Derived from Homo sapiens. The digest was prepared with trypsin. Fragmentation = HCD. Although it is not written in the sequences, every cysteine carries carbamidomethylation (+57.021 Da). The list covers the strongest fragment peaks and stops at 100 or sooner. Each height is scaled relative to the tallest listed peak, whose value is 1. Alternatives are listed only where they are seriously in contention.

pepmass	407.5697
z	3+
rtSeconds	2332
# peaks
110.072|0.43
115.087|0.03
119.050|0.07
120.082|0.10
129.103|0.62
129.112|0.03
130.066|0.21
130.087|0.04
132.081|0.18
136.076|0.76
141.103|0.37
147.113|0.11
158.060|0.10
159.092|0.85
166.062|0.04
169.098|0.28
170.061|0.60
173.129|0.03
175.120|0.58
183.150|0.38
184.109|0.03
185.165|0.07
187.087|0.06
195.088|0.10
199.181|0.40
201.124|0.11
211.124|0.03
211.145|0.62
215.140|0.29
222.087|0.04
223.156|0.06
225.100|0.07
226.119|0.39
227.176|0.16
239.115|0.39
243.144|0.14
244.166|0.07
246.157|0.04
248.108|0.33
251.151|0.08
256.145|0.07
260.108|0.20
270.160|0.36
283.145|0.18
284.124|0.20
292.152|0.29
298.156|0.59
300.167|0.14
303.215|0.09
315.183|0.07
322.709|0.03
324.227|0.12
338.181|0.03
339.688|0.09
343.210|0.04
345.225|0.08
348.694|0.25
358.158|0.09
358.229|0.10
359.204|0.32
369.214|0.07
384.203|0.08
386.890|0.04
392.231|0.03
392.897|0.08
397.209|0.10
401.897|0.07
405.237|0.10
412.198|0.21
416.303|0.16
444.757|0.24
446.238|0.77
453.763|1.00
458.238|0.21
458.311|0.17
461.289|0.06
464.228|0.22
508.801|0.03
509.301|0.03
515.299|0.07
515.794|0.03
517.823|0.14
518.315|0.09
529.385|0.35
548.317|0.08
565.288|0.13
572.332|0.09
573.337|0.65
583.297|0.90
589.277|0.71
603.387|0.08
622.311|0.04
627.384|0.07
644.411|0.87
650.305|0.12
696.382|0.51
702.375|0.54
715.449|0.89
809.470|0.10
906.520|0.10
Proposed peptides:
  WKPLIHSPSR (confident, 99%)
PTMs: none; Molecular formula: C57H89N17O13; Bonds covered: 7 of 9; Protein match: Eukaryotic translation initiation factor 2-alpha kinase 3 (EIF2AK3, Q9NZJ5); Position in protein: 431-440; Precursor neutral mass: 1219.687 Da
Assigned peaks:
Imm-H 110.07
Imm-W 159.09
y1 175.12
y5-18^2 283.15
y5^2 292.15
b2-17 298.16
b2 315.18
int. PLI 324.23
y6-18^2 339.69
y6^2 348.69
y3 359.20
precursor-17^3 401.90
y7^2 405.24
y8-18^2 444.76
y4 446.24
y8^2 453.76
int. PLIH 461.29
y9-18^2 508.80
y9-17^2 509.30
y5-18 565.29
y5 583.30
y6 696.38
y7 809.47
y8 906.52